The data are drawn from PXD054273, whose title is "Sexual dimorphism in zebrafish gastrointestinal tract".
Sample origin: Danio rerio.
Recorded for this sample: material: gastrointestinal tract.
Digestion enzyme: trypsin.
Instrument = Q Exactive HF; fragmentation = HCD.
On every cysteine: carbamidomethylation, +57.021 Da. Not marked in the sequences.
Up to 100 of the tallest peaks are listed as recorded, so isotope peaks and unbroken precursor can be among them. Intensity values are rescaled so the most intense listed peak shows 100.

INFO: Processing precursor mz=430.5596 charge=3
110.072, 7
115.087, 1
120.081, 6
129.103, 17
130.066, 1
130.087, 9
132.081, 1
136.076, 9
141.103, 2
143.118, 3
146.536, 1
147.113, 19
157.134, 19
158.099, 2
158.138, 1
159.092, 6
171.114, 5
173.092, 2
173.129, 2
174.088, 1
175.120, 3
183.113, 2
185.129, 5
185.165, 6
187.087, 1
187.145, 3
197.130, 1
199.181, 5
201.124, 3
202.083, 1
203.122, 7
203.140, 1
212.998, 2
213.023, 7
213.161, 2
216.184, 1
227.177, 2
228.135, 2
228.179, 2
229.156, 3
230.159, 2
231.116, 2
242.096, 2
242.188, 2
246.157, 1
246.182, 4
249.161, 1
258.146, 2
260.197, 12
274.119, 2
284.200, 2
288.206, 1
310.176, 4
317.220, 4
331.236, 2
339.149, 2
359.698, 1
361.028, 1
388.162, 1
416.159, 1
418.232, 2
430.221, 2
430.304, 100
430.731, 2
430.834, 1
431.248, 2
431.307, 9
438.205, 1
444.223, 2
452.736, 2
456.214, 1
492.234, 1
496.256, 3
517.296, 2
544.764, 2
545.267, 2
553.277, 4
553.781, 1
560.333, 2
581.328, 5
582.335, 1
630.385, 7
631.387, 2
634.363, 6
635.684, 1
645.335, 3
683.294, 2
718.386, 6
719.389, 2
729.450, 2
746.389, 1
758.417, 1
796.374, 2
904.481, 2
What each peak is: 147.113 -> y1 +K, 310.176 -> y2 +Y, 581.328 -> y5 +GTI, 718.386 -> y6 +H, 359.698 -> y6^2+, 904.481 -> y7 +W, 452.736 -> y7^2+, 496.256 -> y8^2+ +S, 553.277 -> y9^2+ +N, 185.129 -> b2 +AL, 129.103 -> y1-H2O, 130.087 -> y1-NH3, 444.223 -> y7-NH3^2+, 544.764 -> y9-NH3^2+, 157.134 -> a2, 645.335 -> p^2+, 388.162 -> internal NSW, 110.072 -> imm H, 136.076 -> imm Y, 159.092 -> imm W, 158.138 -> a2 iso1, 545.267 -> y9-NH3^2+ iso1, 553.781 -> y9^2+ iso1, 582.335 -> y5 iso1, 719.389 -> y6 iso1
Match: ALNSWHGTIYK
Certainty: 0.99
Mods: none; Formula: C60H88N16O16; Monoisotopic mass: 1288.6564 Da; Precursor mass error: +0.4 ppm; Intensity explained: 33%; Bond coverage: 7 of 10; Protein: Carboxypeptidase A2 (Pancreatic) (cpa2, Q6DHB8)